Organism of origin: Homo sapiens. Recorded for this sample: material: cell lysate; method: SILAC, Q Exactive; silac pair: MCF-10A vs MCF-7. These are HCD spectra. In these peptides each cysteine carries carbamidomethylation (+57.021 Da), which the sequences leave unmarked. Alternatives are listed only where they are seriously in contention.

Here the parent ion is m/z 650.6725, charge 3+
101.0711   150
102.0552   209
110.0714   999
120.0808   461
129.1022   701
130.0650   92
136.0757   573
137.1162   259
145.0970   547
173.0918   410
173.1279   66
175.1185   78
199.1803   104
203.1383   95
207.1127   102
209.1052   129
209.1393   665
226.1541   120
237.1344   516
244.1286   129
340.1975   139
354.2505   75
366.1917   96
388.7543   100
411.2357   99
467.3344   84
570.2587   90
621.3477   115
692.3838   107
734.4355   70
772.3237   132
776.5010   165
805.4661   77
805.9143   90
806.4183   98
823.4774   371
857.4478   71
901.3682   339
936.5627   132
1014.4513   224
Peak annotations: 203.14 [y2], 340.20 [y3], 411.24 [y4], 823.48 [y8], 936.56 [y9], 857.45 [y16^2], 237.13 [b2], 772.32 [b7], 901.37 [b8], 1014.45 [b9], 805.91 [b15^2], 366.19 [b3-H2O], 209.14 [a2], 209.11 [int(AH)], 101.07 [immonium Q], 102.06 [immonium E], 110.07 [immonium H], 120.08 [immonium F], 806.42 [b15^2 iso1]
Peptide candidates:
* HVFGESDELIGQKVAHAL: 99%
Modified residues: none | Explained intensity: 55% | Organism: Homo sapiens | Measured neutral mass: 1948.996 Da | Stretches of unproven order: H1-V2, F3-D7, G11-V14, A17-L18